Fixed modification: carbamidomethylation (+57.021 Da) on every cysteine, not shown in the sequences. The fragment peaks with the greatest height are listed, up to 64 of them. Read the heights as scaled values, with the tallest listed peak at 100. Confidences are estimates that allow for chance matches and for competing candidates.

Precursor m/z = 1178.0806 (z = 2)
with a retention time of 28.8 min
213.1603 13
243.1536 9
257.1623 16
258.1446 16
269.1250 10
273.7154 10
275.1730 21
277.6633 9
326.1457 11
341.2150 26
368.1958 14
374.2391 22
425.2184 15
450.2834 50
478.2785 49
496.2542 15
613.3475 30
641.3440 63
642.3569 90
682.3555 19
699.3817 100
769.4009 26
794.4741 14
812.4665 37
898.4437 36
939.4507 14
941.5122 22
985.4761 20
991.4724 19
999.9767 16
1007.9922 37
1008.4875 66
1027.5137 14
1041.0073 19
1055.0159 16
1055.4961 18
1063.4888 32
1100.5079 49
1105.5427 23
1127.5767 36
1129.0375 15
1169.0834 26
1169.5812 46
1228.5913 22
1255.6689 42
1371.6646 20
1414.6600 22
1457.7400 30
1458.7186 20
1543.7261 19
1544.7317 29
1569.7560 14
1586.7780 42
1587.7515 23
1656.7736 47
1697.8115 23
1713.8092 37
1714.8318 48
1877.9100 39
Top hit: VLQHYQESDKGEELGPGNVQK [99%]
Modified residues: none | Calculated mass: 2354.1503 Da | Matched intensity: 87% | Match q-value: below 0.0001 | Organism: Homo sapiens | Precursor neutral mass: 2354.147 Da | Residues the ladder does not order: V1-L2, G11-E12, P16-N18, Q20-K21
Ion assignments:
| m/z | ion |
|---|---|
| 213.1603 | b2 |
| 257.1623 | y2-H2O |
| 258.1446 | y2-NH3 |
| 269.1250 | internal-PGN |
| 275.1730 | y2 |
| 326.1457 | internal-GPGN |
| 341.2150 | b3 |
| 368.1958 | internal-PGNV |
| 374.2391 | y3 |
| 450.2834 | a4 |
| 478.2785 | b4 |
| 496.2542 | internal-PGNVQ |
| 613.3475 | a5 |
| 641.3440 | b5 |
| 642.3569 | y6 |
| 682.3555 | y7-NH3 |
| 699.3817 | y7 |
| 769.4009 | b6 |
| 812.4665 | y8 |
| 898.4437 | b7 |
| 939.4507 | y17++ |
| 941.5122 | y9 |
| 985.4761 | b8 |
| 991.4724 | b18++ |
| 1007.9922 | y18++ |
| 1008.4875 | y18++ isotope |
| 1041.0073 | b19++ |
| 1063.4888 | y19-NH3++ |
| 1100.5079 | b9 |
| 1127.5767 | y11 |
| 1169.0834 | precursor-H2O++ |
| 1169.5812 | precursor-NH3++ |
| 1228.5913 | b10 |
| 1255.6689 | y12 |
| 1414.6600 | b12 |
| 1457.7400 | y14 |
| 1543.7261 | b13 |
| 1544.7317 | b13 isotope |
| 1569.7560 | y15-NH3 |
| 1586.7780 | y15 |
| 1656.7736 | b14 |
| 1697.8115 | y16-NH3 |
| 1713.8092 | b15 |
| 1714.8318 | y16 |
| 1877.9100 | y17 |

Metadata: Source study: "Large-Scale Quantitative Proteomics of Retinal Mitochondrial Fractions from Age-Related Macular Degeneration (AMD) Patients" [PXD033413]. Source species: Homo sapiens. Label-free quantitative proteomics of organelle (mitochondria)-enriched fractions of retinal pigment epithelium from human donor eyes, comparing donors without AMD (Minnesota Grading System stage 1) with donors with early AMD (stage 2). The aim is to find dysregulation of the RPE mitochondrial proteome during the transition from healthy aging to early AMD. The sample: material: retinal pigment epithelium, organelle-enriched fraction; clinical group: no AMD (Minnesota Grading System stage 1). Cleaved with trypsin. Run on Orbitrap Fusion Lumos.